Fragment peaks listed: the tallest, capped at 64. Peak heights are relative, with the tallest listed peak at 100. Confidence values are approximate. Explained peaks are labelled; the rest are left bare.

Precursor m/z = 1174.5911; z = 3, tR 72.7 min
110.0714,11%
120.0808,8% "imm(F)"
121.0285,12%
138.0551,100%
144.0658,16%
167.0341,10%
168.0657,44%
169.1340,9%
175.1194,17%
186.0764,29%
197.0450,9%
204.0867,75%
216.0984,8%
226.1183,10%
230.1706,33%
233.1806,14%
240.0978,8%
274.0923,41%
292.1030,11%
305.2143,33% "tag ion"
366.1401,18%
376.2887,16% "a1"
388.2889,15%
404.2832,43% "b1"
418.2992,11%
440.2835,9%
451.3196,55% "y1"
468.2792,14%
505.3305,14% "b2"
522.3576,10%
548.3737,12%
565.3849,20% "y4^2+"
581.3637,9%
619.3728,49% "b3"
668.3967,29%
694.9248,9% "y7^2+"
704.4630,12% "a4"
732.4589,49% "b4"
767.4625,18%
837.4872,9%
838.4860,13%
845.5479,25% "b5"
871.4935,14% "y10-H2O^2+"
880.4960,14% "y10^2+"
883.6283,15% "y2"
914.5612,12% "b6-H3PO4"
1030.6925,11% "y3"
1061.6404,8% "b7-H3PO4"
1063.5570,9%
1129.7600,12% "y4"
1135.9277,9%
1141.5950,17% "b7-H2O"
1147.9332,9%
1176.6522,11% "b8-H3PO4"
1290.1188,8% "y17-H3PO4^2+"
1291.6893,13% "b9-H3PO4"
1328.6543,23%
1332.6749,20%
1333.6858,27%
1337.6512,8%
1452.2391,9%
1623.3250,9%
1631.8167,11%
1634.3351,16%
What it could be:
1. [+304.2071]-VTNIIS[+79.9663]FDDEEDEQNSGDVFK[+304.2071]K[+304.2071] - 0.99
Mods: a TMTpro tag on the N-terminus, phosphorylation on S6, a TMTpro tag on K21 and a TMTpro tag on K22
Chemical formula: C132[13C]21H241N30[15N]6O55P
Calculated monoisotopic mass: 3520.7432 Da
Error: +2.3 ppm
Share of listed intensity explained: 38%
From protein: Sorting nexin-29 (SNX29, Q8TEQ0)
Residues: 263-284
Protein's organism: Homo sapiens
Measured neutral mass: 3520.751 Da

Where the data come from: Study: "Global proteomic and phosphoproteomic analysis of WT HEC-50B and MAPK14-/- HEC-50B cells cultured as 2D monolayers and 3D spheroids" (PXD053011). The sample under study is from Homo sapiens. Recorded for this sample: strain: HEC-50B; material: cells; time: 12 days culture; extract: phosphopeptides (Fe-NTA enrichment); mixed conditions: wild type and MAPK14 knockout, 2D monolayer and 3D spheroid; fraction: 3. Protein digestion was performed with trypsin. For these measurements the instrument was Orbitrap Exploris 480 and fragmentation was done by HCD.